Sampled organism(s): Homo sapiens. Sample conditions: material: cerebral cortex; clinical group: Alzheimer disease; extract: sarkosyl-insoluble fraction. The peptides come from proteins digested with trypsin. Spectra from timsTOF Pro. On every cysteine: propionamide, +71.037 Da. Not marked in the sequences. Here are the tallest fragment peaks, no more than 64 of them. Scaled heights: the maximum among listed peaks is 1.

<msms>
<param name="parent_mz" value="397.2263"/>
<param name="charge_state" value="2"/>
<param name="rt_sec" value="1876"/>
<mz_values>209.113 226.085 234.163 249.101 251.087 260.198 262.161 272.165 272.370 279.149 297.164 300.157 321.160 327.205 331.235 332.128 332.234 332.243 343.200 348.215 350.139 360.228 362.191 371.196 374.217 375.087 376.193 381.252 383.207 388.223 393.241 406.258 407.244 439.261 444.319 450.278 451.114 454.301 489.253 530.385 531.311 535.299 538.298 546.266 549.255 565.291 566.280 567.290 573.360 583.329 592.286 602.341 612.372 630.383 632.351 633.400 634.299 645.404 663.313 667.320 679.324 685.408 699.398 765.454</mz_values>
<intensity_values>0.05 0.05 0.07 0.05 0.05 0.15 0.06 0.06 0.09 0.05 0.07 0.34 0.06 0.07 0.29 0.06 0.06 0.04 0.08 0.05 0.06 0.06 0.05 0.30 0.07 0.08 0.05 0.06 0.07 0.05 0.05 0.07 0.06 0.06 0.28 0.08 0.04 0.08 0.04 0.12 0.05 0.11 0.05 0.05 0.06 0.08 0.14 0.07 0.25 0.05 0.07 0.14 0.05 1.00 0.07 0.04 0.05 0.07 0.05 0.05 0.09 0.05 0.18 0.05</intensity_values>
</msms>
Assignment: YGELALK
Confidence: very high, 99%
Modified residues: none; Molecular formula: C37H60N8O11; Monoisotopic mass: 792.4382 Da; Precursor error: -0.1 ppm; Share of listed intensity explained: 44%; Bond coverage: 5 of 6; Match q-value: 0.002; From protein: DNA-dependent protein kinase catalytic subunit (PRKDC, P78527); Organism: Homo sapiens; Measured neutral mass: 792.438 Da; Termini: one end was not made by the enzyme; Order not fixed by the main ion series: L6-K7
Fragment assignments:
260.198 → y2
300.157 → int. GEL
331.235 → y3
332.128 → b3-18
350.139 → b3
371.196 → int. GELA
388.223 → p-18^2+
444.319 → y4
573.360 → y5
612.372 → y6-18
630.383 → y6